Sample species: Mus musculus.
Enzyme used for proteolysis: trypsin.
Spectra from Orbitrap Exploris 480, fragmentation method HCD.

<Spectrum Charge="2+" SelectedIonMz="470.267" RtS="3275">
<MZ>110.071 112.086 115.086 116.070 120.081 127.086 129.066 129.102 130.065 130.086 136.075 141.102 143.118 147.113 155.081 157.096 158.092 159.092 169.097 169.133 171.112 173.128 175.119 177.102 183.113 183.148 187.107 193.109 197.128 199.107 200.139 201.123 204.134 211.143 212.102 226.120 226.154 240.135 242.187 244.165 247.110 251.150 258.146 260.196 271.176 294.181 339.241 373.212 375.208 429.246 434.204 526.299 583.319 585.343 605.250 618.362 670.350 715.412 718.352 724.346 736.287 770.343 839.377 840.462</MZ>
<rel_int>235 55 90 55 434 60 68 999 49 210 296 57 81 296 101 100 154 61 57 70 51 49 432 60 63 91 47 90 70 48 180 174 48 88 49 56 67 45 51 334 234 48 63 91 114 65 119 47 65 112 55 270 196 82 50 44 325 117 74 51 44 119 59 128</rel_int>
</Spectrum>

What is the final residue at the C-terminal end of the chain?
It is lysine (K).

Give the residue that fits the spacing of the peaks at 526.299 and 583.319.
Difference 57.020, in line with glycine (G) (residue mass 57.021).

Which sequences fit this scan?
VGLSGPPGAGK (prob. 0.99)

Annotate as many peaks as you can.
a2+	129.102
y8+	670.350
y1+	147.113
y6+	526.299
y1-NH3+	130.086
y7+	583.319
y10+	840.462
y5+	429.246
b2+	157.096
y3-NH3+	258.146
internal PGA	226.120
a3+	242.187
y2+	204.134
y2-NH3+	187.107

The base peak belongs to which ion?
m/z 129.102: a2+, the first 2 residues (VG), charge 1+, minus CO.

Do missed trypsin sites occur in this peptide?
It has none.